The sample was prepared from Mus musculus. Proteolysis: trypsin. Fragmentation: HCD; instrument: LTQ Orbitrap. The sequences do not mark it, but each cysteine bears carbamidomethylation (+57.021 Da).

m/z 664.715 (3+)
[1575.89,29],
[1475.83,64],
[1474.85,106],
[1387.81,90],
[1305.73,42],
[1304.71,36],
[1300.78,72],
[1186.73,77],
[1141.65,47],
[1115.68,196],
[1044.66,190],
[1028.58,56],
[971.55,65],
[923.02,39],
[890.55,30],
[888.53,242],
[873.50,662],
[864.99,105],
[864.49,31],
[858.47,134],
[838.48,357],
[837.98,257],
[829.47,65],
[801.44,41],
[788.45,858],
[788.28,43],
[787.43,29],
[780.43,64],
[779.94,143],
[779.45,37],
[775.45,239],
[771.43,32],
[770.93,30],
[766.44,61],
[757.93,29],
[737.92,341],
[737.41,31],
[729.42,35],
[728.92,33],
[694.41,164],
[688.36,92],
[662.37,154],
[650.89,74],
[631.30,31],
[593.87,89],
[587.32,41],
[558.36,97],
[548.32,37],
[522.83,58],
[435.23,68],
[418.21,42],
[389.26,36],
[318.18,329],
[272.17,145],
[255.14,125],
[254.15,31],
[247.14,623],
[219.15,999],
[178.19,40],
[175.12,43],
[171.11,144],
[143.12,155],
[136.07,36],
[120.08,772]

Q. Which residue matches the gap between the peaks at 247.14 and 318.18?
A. The gap comes to 71.04. The residue that fits is alanine (A), residue mass 71.04.

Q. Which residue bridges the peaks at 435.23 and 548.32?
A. A residue mass of 113.08, that of leucine or isoleucine (L/I), matches the observed gap of 113.09.

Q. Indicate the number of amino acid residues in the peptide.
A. 18 amino acid residues.

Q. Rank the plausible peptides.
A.
- FVAVTSSNAAK[+28.0313]ILNLYPR (high, 90%)

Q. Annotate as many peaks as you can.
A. a2 at 219.15 | y14++ at 788.45 | imm. F at 120.08 | y16++ at 873.50 | b2 at 247.14 | y15++ 13C at 838.48 | y13++ at 737.92 | b3 at 318.18 | y15++ at 837.98 | y7 at 888.53 | y6 at 775.45 | y9 at 1115.68 | y8 at 1044.66 | y12++ at 694.41 | internal VA-CO at 143.12 | y5 at 662.37 | y2 at 272.17 | internal VA at 171.11 | y14-NH3++ at 779.94 | y2-NH3 at 255.14 | y13 at 1474.85 | y16-NH3++ at 864.99 | y9++ at 558.36 | y12 at 1387.81 | y10++ at 593.87 | y10 at 1186.73 | y11++ at 650.89 | y11 at 1300.78 | y3 at 435.23 | y15-NH3++ at 829.47 | y8++ at 522.83 | y1 at 175.12 | y3-NH3 at 418.21 | b6-H2O at 587.32 | y17++ at 923.02 | b15++ at 779.45 | y4 at 548.32 | imm. Y at 136.07 | y13-NH3++ at 729.42 | y13-H2O++ at 728.92 | b15-NH3++ 13C at 771.43 | y16-H2O++ at 864.49 | b15-NH3++ at 770.93 | y14 at 1575.89

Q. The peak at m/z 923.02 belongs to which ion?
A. For m/z 923.02, the assignment is y17++: the last 17 residues (VAVTSSNAAKILNLYPR), charge 2+.

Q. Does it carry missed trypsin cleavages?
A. No, none.

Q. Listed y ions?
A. y1, y2, y3, y4, y5, y6, y7, y8, y9, y10, y11, y12, y13, y14, y15, y16 and y17.

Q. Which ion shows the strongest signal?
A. At m/z 219.15 the ion is a2, which denotes the first 2 residues (FV), charge 1+, minus CO.